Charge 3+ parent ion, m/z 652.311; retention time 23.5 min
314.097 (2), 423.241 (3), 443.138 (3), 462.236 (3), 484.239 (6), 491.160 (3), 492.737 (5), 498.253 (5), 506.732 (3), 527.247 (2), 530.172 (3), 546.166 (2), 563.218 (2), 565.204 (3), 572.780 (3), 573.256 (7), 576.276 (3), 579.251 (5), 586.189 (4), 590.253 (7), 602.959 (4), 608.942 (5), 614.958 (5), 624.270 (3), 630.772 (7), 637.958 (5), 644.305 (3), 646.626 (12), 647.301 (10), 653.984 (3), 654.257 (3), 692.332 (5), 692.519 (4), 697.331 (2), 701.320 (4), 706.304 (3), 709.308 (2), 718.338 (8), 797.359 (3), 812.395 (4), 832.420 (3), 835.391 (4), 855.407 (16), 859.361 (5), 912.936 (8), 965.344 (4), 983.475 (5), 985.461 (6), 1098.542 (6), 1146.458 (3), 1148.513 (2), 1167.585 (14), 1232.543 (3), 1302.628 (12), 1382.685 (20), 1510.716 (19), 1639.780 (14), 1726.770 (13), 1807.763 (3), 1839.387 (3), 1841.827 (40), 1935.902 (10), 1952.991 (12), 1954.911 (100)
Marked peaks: parent 1954.91; y16 1841.83; y12 1382.69; y13 1510.72; y7 855.41; y10 1167.59; y14 1639.78; parent-17^3+ 646.63; y6 718.34; b5 573.26; y8 983.48; y6-17 701.32; y4 462.24; y15^3+ 576.28
Peptide candidates:
1) LN(+0.98)SEQSQALQHQQETGR (leaning, 75%)
2) LNSEQSQALQHQQETGR isolated at M+1 (doubtful, 10%)
Either deamidation, or the instrument picked a heavier isotope.
Source protein: Envoplakin (EVPL, Q92817)
Location: 69-85
Species: Homo sapiens
Neutral mass: 1953.911 Da

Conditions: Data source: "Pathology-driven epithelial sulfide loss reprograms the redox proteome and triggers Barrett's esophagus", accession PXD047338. Species sampled: Homo sapiens. Conditions of this sample: material: esophageal biopsy. The digestion used trypsin. MS/MS acquired on timsTOF Pro 2.